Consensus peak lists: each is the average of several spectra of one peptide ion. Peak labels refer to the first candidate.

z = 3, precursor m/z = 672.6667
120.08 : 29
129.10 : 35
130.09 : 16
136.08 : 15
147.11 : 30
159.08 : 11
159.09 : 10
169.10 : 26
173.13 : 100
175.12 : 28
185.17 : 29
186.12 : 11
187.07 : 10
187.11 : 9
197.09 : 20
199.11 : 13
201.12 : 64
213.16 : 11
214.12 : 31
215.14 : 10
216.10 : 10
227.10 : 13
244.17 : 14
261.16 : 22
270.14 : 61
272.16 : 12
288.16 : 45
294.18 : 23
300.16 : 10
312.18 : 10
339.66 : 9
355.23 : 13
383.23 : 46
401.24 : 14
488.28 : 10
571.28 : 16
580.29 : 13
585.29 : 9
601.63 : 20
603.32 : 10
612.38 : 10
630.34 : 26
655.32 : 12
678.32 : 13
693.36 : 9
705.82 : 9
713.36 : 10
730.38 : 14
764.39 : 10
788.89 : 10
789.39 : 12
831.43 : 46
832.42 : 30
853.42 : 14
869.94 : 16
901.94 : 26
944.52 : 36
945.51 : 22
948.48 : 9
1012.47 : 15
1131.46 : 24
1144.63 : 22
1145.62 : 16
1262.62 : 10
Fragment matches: 147.11 = y1, 294.18 = y2, 693.36 = y6, 764.39 = y7, 1012.47 = y9, 1262.62 = y11, 788.89 = y14 2+, 853.42 = y15 2+, 901.94 = y16 2+, 601.63 = y16 3+, 214.12 = b2, 129.10 = y1-H2O, 130.09 = y1-NH3, 948.48 = y9-CH4SO, 869.94 = y16-CH4SO 2+, 197.09 = b2-NH3, 186.12 = a2, 120.08 = Imm-F, 789.39 = y14 2+ iso1
Peptide call: VNPENSIHLTM[Oxidation]AGNEVFK
ID confidence: 99%
Competing matches: none
Modifications: oxidation on M11; Elemental formula: C87H138N24O29S; Monoisotopic mass: 2014.9782 Da; Explained intensity: 26%; Bonds covered: 9 of 17; Protein's organism: Escherichia coli

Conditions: Sample source (organism): Escherichia coli. MS2 fragmentation method: HCD.